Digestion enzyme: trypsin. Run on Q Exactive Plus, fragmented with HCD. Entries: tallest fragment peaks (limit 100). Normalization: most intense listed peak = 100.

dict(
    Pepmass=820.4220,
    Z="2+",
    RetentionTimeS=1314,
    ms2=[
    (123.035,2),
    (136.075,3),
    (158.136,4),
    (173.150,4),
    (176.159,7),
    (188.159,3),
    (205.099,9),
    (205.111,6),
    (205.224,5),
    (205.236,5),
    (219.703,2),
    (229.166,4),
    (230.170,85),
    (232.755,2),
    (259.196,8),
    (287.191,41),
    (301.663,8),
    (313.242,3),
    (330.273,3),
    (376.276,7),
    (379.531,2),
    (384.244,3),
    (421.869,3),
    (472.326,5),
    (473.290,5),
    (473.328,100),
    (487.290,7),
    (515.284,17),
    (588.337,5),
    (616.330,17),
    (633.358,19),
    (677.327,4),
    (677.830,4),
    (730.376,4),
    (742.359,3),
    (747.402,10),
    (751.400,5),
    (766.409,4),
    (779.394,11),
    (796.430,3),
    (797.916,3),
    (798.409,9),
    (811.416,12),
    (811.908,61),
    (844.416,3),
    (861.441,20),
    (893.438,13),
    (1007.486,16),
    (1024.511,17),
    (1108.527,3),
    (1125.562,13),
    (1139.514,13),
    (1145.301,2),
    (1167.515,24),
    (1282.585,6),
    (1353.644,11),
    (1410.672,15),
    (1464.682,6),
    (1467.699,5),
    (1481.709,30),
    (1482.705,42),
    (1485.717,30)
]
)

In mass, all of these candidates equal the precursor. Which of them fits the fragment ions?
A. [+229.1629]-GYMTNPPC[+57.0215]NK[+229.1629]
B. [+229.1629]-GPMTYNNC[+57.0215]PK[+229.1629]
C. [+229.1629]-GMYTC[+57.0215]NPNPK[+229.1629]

Answer: B
b and y ion matches: 6 for A, 17 for B and 6 for C.

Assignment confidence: firm, 99%
Fragment annotation:
473.328	y2
230.170	tag ion
811.908	p-NH3²⁺
287.191	b1
1167.515	b8
861.441	y5
633.358	y3
515.284	b3
1024.511	y6
616.330	b4
1007.486	b7
1139.514	a8
893.438	b6
1125.562	y7
811.416	p-H2O²⁺
779.394	b5
1353.644	y9
747.402	y4
259.196	a1
376.276	y1
487.290	a3
588.337	a4
751.400	a5
677.830	y9²⁺ 13C
677.327	y9²⁺
730.376	y4-NH3
844.416	y5-NH3
384.244	b2
1108.527	y7-NH3
136.075	Imm-Y